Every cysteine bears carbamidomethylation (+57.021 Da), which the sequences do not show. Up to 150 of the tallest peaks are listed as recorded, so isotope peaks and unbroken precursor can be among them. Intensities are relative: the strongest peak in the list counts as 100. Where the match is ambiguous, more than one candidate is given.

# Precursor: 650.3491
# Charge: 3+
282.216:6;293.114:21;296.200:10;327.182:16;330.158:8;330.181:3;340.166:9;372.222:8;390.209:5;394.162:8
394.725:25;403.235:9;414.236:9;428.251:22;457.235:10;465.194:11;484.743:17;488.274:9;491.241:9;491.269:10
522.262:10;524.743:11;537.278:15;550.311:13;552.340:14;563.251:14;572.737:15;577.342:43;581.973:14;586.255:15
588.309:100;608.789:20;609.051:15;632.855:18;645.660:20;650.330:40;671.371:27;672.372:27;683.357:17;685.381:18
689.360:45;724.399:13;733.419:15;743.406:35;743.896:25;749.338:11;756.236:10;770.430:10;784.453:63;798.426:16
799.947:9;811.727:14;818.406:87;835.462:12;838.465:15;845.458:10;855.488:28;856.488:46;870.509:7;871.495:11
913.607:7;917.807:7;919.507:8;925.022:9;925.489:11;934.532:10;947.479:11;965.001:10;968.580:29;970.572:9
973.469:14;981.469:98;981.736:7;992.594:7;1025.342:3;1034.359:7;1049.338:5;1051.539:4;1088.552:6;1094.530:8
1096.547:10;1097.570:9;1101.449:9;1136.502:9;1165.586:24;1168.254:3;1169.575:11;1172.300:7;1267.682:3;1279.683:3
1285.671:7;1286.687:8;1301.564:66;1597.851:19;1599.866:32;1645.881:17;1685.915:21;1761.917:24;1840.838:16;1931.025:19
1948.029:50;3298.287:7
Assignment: VANATK[hydroxyisobutyryl]IALYETPTGWK, 90%
Modifications: hydroxyisobutyrylation on K6
Elemental formula: C90H141N21O27
Calculated monoisotopic mass: 1948.0306 Da
Error: -2.6 ppm
Explained intensity: 37%
Precursor neutral mass: 1948.025 Da
Stretches of unproven order: A2-T5, G15-K17
Fragment annotation:
ion	m/z
b6-H2O++	327.182
y3+	390.209
int(YET)	394.162
b8++	428.251
b5+	457.235
y8++	491.241
y4+	491.269
y5+	588.309
b6+	671.371
b12-H2O++	672.372
y6+	689.360
b7+	784.453
y7+	818.406
b8-NH3+	838.465
b8+	855.488
y16++	925.489
b9+	968.580
y8+	981.469
y9+	1094.530
y10+	1165.586
y15-NH3+	1761.917

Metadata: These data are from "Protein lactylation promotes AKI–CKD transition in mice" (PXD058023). Sample source (organism): Mus musculus. Experimental condition: material: kidney. The proteins underwent trypsin digestion. Run on timsTOF Pro. Fragments with a clear isotope pattern were recalculated as singly charged ions.